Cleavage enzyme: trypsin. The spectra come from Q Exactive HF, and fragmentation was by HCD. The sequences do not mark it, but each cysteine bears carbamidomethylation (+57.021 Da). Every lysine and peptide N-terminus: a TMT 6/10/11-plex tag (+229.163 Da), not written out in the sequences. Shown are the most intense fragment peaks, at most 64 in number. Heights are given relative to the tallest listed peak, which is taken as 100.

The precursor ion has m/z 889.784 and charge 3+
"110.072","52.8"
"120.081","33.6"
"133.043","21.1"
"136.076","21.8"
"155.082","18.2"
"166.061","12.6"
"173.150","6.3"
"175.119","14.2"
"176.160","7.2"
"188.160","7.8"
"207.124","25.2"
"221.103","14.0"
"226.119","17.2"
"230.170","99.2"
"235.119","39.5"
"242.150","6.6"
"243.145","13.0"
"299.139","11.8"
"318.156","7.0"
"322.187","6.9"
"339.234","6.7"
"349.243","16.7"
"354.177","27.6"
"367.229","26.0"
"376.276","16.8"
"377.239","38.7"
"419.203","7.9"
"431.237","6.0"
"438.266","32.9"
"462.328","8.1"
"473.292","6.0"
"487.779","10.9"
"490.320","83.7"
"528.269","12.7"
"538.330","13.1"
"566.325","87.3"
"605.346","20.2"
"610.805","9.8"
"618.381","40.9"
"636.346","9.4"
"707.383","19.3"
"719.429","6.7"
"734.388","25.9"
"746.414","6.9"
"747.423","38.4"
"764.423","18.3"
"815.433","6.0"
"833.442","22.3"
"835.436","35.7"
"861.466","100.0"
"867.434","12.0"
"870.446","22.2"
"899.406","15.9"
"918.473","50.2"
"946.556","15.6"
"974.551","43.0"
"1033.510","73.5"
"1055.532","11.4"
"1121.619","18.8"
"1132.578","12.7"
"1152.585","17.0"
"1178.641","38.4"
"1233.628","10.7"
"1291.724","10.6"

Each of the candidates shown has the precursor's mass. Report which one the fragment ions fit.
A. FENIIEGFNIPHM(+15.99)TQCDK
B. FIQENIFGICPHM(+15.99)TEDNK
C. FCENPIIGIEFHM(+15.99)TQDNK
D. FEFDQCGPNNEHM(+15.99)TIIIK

(B)

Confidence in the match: 99%
Interpreted peaks:
mz,ion
110.07,imm. H
120.08,imm. F
133.04,imm. C(cam)
207.12,PH-CO internal
230.17,cleaved tag
235.12,PH internal
242.15,IQ internal
349.24,a(1)
376.28,y(1)
377.24,b(1)
462.33,a(2)
473.29,y(2)-NH3
490.32,b(2)
605.35,y(3)
618.38,b(3)
719.43,a(4)
734.39,y(4)
747.42,b(4)
835.44,y(5)
861.47,b(5)
918.47,y(6)-CH4SO
946.56,a(6)
974.55,b(6)
1055.53,y(7)-CH4SO
1121.62,b(7)
1152.59,y(8)-CH4SO
1178.64,b(8)
1291.72,b(9)